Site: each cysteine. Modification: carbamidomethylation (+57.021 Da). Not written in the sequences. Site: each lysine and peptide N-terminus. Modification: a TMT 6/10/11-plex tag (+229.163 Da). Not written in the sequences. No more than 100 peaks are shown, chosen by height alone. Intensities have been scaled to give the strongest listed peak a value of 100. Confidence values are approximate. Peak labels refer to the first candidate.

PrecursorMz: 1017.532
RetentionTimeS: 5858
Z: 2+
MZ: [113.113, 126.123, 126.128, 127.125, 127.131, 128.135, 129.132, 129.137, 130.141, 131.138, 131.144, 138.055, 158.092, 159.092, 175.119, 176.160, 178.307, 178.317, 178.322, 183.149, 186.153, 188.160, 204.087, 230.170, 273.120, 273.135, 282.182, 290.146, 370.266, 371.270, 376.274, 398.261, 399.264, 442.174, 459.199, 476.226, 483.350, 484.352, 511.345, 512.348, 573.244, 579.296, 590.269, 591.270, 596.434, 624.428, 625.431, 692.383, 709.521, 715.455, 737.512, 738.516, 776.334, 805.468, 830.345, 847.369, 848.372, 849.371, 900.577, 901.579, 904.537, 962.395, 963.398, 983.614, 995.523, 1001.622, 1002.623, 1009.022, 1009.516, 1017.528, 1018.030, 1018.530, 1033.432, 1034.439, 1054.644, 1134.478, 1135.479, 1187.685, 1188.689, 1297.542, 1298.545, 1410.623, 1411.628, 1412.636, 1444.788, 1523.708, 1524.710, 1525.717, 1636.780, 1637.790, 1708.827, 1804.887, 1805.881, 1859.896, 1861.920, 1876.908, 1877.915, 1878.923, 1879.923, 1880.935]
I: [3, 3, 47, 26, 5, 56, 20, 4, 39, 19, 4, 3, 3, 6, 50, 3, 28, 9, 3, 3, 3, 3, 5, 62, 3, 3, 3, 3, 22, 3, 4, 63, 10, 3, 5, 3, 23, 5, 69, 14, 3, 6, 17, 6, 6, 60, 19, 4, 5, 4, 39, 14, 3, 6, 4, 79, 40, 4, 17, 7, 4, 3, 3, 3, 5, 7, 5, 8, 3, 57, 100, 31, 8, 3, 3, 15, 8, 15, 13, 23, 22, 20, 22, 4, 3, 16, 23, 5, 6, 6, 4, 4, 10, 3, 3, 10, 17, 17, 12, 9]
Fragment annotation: 175.12 [y1 +R], 290.15 [y2 +D], 476.23 [y3 +W], 590.27 [y4 +N], 776.33 [y6 +GE], 847.37 [y7 +A], 962.40 [y8 +D], 1033.43 [y9 +A], 1134.48 [y10 +T], 1297.54 [y11 +Y], 1410.62 [y12 +L], 1523.71 [y13 +L], 398.26 [b2 +PA], 511.35 [b3 +I], 624.43 [b4 +L], 737.51 [b5 +L], 900.58 [b6 +Y], 1001.62 [b7 +T], 1187.69 [b9 +AD], 1444.79 [b12 +AGE], 158.09 [y1-NH3], 273.12 [y2-NH3], 459.20 [y3-NH3], 573.24 [y4-NH3], 830.35 [y7-NH3], 983.61 [b7-H2O], 1054.64 [b8-H2O], 370.27 [a2], 483.35 [a3], 596.43 [a4], 709.52 [a5], 1009.02 [parent-NH3²⁺], 1017.53 [parent²⁺], 159.09 [imm(W)], 230.17 [cleaved tag], 126.12 [reporter], 126.13 [reporter], 127.13 [reporter], 127.13 [reporter], 128.14 [reporter], 129.13 [reporter], 129.14 [reporter], 130.14 [reporter], 131.14 [reporter], 131.14 [reporter], 371.27 [a2 13C], 399.26 [b2 13C], 484.35 [a3 13C], 512.35 [b3 13C], 591.27 [y4 13C], 625.43 [b4 13C], 738.52 [b5 13C], 848.37 [y7 13C], 849.37 [y7 13C2], 901.58 [b6 13C], 963.40 [y8 13C], 1002.62 [b7 13C], 1009.52 [parent-NH3²⁺ 13C], 1018.03 [parent²⁺ 13C], 1018.53 [parent²⁺ 13C2], 1034.44 [y9 13C], 1135.48 [y10 13C], 1188.69 [b9 13C], 1298.55 [y11 13C], 1411.63 [y12 13C], 1412.64 [y12 13C2], 1524.71 [y13 13C], 1525.72 [y13 13C2]
Candidate sequences:
1. PAILLYTADAGENWDR	almost certain, 99%
Chemical formula: C89[13C]4H141N22[15N]O28
Bonds covered: 13 of 15

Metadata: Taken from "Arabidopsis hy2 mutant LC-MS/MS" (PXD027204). Taxonomy: Arabidopsis thaliana. The sample: strain: Col-4; material: seedlings; genotype: wild type; medium: half-strength Murashige and Skoog, 1% sucrose, agar; fraction: 5. Protease: trypsin. The instrument was Orbitrap Fusion Lumos, and the fragmentation method was HCD.